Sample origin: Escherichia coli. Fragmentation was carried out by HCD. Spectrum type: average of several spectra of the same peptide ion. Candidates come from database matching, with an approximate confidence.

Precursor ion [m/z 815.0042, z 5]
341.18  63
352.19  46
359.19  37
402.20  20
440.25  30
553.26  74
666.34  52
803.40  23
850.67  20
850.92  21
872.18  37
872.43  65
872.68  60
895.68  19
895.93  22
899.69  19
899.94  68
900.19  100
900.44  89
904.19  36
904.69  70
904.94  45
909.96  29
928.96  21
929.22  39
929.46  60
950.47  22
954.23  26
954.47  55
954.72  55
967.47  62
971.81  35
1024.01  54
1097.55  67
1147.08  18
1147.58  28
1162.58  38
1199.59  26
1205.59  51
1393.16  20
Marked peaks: y4 553.26; y5 666.34; y6 803.40; y6²⁺ 402.20; y15²⁺ 909.96; y16²⁺ 967.47; y17²⁺ 1024.01; y18²⁺ 1097.55; y19²⁺ 1147.08; y23²⁺ 1393.16; y24³⁺ 971.81; y30³⁺ 1162.58; b4 359.19; b4-H2O 341.18; b5-H2O 440.25; y19²⁺ 13C 1147.58
Likeliest peptide: TGVTVQSSLDAVKDDFDVFIDFTRPEGTLNHLAFC[+57.0215]R 0.90
Molecular formula: C180H276N48O58S | Explained intensity: 38% | Bond coverage: 12 of 35 | From protein: 4-hydroxy-tetrahydrodipicolinate reductase (dapB, P04036) | Protein positions: 58-93 | Protein's organism: Escherichia coli | Order not fixed by the main ion series: T1-T4, V5-Q6, S7-V12, D14-D17, F22-N30, A33-R36